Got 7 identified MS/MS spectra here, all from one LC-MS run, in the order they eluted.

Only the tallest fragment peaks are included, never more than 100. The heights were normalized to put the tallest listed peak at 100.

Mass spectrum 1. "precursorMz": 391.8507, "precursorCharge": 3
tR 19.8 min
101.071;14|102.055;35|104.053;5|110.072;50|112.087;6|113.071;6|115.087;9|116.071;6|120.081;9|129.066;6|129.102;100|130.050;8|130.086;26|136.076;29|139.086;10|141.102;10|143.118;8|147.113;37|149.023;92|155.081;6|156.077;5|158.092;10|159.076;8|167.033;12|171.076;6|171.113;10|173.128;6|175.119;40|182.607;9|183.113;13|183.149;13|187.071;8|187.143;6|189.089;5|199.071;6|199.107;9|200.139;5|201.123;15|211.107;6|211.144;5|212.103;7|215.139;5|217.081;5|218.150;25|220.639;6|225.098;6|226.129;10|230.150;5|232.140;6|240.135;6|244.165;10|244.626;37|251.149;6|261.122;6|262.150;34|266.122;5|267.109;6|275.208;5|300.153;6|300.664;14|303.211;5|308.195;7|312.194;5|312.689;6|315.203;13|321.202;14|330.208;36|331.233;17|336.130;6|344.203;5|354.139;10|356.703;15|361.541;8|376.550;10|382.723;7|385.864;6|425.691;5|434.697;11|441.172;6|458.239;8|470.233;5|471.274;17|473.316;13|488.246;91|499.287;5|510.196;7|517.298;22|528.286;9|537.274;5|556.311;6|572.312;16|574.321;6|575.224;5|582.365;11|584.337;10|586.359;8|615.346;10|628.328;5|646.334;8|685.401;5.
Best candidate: SEHSSEGELAK
Reliability: 0.99
Theoretical neutral mass: 1172.5309 Da
Precursor mass error: -0.6 ppm
Share of listed intensity explained: 30%
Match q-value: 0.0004
From protein: Basigin (Bsg, P18572)
Protein positions: 229-239
Marked peaks:
mz,ion
129.102,y1-H2O
110.072,imm(H)
147.113,y1
102.055,imm(E)
130.086,y1-NH3
218.150,y2
517.298,y5
331.233,y3
201.123,y2-NH3
354.139,b3
646.334,y6
510.196,b5-H2O
199.071,b2-H2O
441.172,b4
336.130,b3-H2O
628.328,y6-H2O
200.139,y2-H2O
217.081,b2
189.089,a2
470.233,y9-H2O++
499.287,y5-H2O

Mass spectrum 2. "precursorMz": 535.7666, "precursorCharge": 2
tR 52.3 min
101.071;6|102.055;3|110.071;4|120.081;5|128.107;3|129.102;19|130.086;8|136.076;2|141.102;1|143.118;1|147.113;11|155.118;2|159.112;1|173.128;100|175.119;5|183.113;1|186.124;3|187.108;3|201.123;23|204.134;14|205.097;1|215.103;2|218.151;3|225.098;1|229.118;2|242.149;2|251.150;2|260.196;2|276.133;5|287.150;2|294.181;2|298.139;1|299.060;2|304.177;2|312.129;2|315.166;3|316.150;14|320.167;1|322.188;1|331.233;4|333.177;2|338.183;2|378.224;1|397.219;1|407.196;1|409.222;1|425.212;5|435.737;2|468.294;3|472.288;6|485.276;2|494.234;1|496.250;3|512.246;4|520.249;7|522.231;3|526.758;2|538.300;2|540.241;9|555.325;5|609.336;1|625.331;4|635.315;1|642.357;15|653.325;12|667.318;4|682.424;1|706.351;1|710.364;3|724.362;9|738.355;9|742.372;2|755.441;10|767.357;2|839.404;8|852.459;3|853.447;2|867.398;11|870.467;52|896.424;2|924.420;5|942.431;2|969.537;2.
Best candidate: FRTDFAEGK
Reliability: 0.99
Theoretical neutral mass: 1069.5193 Da
Precursor mass error: -0.6 ppm
Share of listed intensity explained: 29%
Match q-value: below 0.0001
From protein: DnaJ heat shock protein family (Hsp40) member C13 (Dnajc13, D4AFX7)
Protein positions: 100-108
Marked peaks:
mz,ion
129.102,y1-H2O
204.134,y2
316.150,y3-NH3
867.398,b7
147.113,y1
738.355,b6
130.086,y1-NH3
839.404,a7
520.249,b4
120.081,imm(F)
924.420,b8
667.318,b5
315.166,y3-H2O
186.124,y2-H2O
102.055,imm(E)
710.364,a6
187.108,y2-NH3
287.150,b2-NH3
896.424,a8
333.177,y3
304.177,b2
526.758,p-H2O++
767.357,y7
Probably co-isolated: TVDLSSHLAK (2+, m/z 535.80): b2 201.123, y2 218.151, y3 331.233, y4 468.294, y5 555.325, y6 642.357, y7 755.441, b8 853.447, y8 870.467, y9 969.537

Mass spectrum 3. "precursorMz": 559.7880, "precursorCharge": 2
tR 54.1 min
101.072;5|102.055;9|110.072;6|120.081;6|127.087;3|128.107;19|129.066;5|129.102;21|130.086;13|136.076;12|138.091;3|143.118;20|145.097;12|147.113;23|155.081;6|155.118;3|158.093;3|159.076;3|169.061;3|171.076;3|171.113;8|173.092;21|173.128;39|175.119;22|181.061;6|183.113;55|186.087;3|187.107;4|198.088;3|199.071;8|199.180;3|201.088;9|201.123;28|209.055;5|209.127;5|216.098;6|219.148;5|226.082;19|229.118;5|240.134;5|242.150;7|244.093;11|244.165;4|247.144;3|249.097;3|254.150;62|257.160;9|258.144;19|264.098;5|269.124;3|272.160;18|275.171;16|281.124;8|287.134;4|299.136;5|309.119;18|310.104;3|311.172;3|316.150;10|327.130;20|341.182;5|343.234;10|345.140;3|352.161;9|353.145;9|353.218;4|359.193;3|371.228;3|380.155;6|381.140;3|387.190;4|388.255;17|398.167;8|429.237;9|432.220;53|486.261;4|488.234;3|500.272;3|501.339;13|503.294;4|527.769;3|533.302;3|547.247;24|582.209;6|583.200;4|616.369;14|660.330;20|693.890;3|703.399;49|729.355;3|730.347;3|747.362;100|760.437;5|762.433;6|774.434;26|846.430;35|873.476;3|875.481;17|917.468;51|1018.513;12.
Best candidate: ENTASDILQK
Reliability: 0.99
Theoretical neutral mass: 1117.5615 Da
Precursor mass error: -0.1 ppm
Share of listed intensity explained: 29%
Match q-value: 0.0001
From protein: DnaJ homolog subfamily C member 11 (Dnajc11, Q5U458)
Protein positions: 425-434
Marked peaks:
mz,ion
703.399,y6
774.434,y7
147.113,y1
129.102,y1-H2O
327.130,b3-H2O
258.144,y2-NH3
226.082,b2-H2O
388.255,y3
875.481,y8
275.171,y2
616.369,y5
130.086,y1-NH3
501.339,y4
244.093,b2
316.150,int. SDI
102.055,a1
429.237,y8-H2O++
257.160,y2-H2O
398.167,b4-H2O
216.098,a2
101.072,imm(Q)
486.261,y9-H2O++
287.134,int. NTA
387.190,int. ASDI
345.140,b3
371.228,y3-NH3
269.124,int. NTA-H2O

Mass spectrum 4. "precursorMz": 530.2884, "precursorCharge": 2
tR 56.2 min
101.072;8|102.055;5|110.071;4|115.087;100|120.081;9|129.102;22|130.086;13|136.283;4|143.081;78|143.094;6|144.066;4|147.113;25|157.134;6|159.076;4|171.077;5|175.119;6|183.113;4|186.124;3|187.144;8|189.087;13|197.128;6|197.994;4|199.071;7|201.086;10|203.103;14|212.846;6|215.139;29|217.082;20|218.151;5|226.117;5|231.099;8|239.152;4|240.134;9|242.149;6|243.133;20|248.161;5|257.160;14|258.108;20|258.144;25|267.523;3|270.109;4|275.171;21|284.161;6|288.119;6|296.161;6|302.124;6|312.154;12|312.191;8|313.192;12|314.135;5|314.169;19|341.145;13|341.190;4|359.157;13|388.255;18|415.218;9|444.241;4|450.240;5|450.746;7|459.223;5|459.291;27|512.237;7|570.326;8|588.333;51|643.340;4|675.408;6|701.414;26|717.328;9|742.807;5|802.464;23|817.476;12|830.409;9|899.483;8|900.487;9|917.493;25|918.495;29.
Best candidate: AADTIEALQK
Reliability: 0.99
Theoretical neutral mass: 1058.5608 Da
Precursor mass error: +1.4 ppm
Share of listed intensity explained: 75%
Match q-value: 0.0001
Marked peaks:
mz,ion
115.087,a2
143.081,b2
588.333,y5
215.139,int. TI
918.495,y8 isotope
459.291,y4
701.414,y6
147.113,y1
917.493,y8
258.144,y2-NH3
802.464,y7
129.102,y1-H2O
275.171,y2
258.108,b3
243.133,int. IE
217.082,int. DT
314.169,int. IEA
388.255,y3
257.160,y2-H2O
359.157,b4
130.086,y1-NH3
189.087,int. DT-CO
341.145,b4-H2O
201.086,int. EA
415.218,int. TIEA
187.144,int. TI-CO
899.483,y8-H2O
570.326,y5-H2O
101.072,imm(Q)
199.071,int. DT-H2O
242.149,int. LQ
288.119,int. ADT
296.161,int. IEA-H2O
197.128,int. TI-H2O
102.055,imm(E)
450.240,y8-H2O++
270.109,int. ADT-H2O

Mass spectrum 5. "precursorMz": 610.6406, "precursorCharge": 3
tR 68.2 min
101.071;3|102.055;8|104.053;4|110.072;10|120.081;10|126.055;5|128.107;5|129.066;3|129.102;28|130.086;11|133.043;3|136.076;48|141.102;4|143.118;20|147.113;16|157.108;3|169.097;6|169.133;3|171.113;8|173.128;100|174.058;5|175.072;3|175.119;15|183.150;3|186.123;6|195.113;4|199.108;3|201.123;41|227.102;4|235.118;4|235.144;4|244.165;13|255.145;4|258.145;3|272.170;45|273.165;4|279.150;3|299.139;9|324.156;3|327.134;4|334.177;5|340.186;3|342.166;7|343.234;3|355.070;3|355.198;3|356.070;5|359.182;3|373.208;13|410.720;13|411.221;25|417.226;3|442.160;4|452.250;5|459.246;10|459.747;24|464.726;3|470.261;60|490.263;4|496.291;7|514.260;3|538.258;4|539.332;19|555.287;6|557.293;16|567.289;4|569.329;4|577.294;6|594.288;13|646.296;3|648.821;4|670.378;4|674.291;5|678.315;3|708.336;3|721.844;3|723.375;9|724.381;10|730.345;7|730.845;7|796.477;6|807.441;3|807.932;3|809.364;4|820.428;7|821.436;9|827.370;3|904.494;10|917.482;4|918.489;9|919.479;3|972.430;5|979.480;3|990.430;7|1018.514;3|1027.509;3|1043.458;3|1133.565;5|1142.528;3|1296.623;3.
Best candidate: SIAVYYDNPHTVPPEK
Reliability: 0.99
Theoretical neutral mass: 1828.8996 Da
Precursor mass error: +0.2 ppm
Share of listed intensity explained: 53%
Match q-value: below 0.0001
From protein: Testis-expressed protein 264 homolog (Tex264, E9Q137)
Protein positions: 76-91
Marked peaks:
mz,ion
173.128,a2
470.261,y4
136.076,imm(Y)
201.123,b2
129.102,y1-H2O
143.118,int. AV-CO
147.113,y1
244.165,a3
373.208,y3
130.086,y1-NH3
904.494,y8
110.072,imm(H)
299.139,int. YY-CO
171.113,int. AV
102.055,imm(E)
730.845,y12++ isotope
730.345,y12++
1133.565,y10
452.250,y4-H2O
334.177,int. AVY
227.102,int. PE
327.134,int. YY
195.113,int. PP
567.289,y10++
648.821,y11++
235.118,int. PH
569.329,y5
442.160,int. YYD
670.378,y6
1142.528,b10-H2O
1296.623,y11
807.441,y7
199.108,int. PE-CO
258.145,y2-H2O
324.156,int. PPE
355.198,y3-H2O

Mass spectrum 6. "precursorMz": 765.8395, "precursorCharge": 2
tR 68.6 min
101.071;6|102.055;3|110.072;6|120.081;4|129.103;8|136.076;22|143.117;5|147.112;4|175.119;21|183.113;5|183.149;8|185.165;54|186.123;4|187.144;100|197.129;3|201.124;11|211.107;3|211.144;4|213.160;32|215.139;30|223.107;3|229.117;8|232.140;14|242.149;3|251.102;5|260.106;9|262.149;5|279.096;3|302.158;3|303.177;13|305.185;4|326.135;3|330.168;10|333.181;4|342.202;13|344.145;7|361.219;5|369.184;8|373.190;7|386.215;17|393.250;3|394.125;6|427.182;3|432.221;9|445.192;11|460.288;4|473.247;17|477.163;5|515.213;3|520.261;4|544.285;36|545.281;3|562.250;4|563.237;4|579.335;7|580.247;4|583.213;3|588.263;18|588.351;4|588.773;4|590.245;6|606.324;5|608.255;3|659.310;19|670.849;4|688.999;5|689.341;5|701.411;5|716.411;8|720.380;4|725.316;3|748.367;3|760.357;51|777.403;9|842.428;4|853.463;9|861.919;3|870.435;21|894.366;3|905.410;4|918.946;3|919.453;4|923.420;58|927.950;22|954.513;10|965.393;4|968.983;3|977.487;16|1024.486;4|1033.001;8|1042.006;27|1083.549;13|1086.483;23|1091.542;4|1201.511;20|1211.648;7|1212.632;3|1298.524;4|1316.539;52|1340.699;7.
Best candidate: TLDDYYTDASPNR
Reliability: 0.99
Theoretical neutral mass: 1529.6634 Da
Precursor mass error: +0.7 ppm
Share of listed intensity explained: 51%
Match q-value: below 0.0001
From protein: Phospholipase ABHD3 (Abhd3, Q91ZH7)
Protein positions: 317-329
Marked peaks:
mz,ion
187.144,a2
923.420,y8
1316.539,y11
760.357,y7
544.285,y5
215.139,b2
1086.483,y9
136.076,imm(Y)
175.119,y1
1201.511,y10
659.310,y6
386.215,y3
473.247,y4
445.192,b4
201.124,int. LD-CO
330.168,b3
229.117,int. LD
369.184,y3-NH3
344.145,int. LDD
394.125,int. DDY
590.245,b5-H2O
251.102,int. DY-CO
1298.524,y11-H2O
905.410,y8-H2O
608.255,b5
427.182,b4-H2O
279.096,int. DY
197.129,b2-H2O

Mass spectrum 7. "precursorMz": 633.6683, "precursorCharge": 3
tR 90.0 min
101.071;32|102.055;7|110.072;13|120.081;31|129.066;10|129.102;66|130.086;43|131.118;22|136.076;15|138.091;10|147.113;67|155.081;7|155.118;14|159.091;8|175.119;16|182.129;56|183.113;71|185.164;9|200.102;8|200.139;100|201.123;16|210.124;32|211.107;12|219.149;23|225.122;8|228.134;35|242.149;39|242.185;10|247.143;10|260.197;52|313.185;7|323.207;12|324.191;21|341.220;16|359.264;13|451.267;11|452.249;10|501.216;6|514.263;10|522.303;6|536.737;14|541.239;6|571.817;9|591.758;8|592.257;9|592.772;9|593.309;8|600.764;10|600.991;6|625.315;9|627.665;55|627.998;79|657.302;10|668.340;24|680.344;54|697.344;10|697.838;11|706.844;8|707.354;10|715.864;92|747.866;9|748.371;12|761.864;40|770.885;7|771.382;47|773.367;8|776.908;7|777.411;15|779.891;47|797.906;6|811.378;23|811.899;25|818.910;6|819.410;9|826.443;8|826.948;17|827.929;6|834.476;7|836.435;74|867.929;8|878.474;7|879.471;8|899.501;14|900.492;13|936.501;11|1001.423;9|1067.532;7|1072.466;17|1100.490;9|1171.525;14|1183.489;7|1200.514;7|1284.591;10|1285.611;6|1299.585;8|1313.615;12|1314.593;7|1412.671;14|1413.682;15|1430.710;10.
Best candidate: QVLQAGC[+57.0215]SRPWQEVLK
Reliability: 0.99
Theoretical neutral mass: 1897.9833 Da
Precursor mass error: -0.1 ppm
Share of listed intensity explained: 62%
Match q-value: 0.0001
Marked peaks:
mz,ion
200.139,a2
715.864,y12++
627.998,p-NH3+++
836.435,y14++
147.113,y1
129.102,y1-H2O
627.665,p-H2O+++
680.344,y11++
260.197,y2
771.382,y13-NH3++
779.891,y13++
130.086,y1-NH3
761.864,b13-H2O++
242.149,int. LQ
228.134,b2
101.071,a1
210.124,b2-H2O
811.899,b14-NH3++
324.191,b3-NH3
341.220,b3
1413.682,y12-NH3
899.501,y7
359.264,y3
211.107,b2-NH3
323.207,b3-H2O
451.267,b4-H2O
697.838,b12-NH3++
242.185,y2-H2O
129.066,int. AG
697.344,b12-H2O++
707.354,y12-NH3++
1430.710,y12
452.249,b4-NH3
571.817,y9++
200.102,int. QA
159.091,imm(W)
867.929,b15-H2O++
102.055,imm(E)
313.185,int. LQA
522.303,b5-H2O
541.239,int. PWQE
827.929,y14-NH3++

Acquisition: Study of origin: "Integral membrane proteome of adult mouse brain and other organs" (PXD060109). The sample analysed here came from Mus musculus. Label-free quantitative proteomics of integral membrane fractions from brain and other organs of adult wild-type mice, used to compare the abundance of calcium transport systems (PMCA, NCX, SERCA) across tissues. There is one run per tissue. Experimental condition: genotype: wild type; material: kidney; extract: integral membrane fraction (carbonate-extracted); time: adult. Proteins were cut into peptides with trypsin.